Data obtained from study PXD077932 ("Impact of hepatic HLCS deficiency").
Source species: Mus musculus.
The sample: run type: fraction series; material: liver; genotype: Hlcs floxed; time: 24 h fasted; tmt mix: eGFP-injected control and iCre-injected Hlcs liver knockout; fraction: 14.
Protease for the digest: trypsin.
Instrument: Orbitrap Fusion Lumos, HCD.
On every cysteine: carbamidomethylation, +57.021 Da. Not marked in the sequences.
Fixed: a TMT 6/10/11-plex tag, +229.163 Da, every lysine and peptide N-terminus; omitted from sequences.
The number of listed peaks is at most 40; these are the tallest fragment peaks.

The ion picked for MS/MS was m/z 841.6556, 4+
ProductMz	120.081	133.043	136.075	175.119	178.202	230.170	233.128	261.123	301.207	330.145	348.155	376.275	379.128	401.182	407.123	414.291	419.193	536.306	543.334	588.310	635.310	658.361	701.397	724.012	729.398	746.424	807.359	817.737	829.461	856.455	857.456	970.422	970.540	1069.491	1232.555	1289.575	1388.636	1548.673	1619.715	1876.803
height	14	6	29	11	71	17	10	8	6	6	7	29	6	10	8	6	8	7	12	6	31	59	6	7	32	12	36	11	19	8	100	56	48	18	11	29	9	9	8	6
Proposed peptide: ALEDAQIPYSAVEQACVGYVYGDSTSGQR (prob. 99%)
PTMs: only the fixed ones; Error: +0.1 ppm; Share of listed intensity explained: 75%; Bonds covered: 18 of 28; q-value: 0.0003; From protein: Sterol carrier protein 2 (Scp2, P32020); Measured neutral mass: 3362.593 Da; Order taken from the database: P8-V12, E13-Q14, G22-D23, S24-Q28
Peak assignments:
175.119  y1
635.310  y6
807.359  y8
970.422  y9
1069.491  y10
1232.555  y11
1289.575  y12
1388.636  y13
1548.673  y14
1619.715  y15
1876.803  y17
301.207  b1
414.291  b2
543.334  b3
658.361  b4
729.398  b5
857.456  b6
970.540  b7
829.461  a6
233.128  int PY-CO
261.123  int PY
330.145  int PYS-H2O
348.155  int PYS
419.193  int PYSA
133.043  imm(C(cam))
136.075  imm(Y)
230.170  intact tag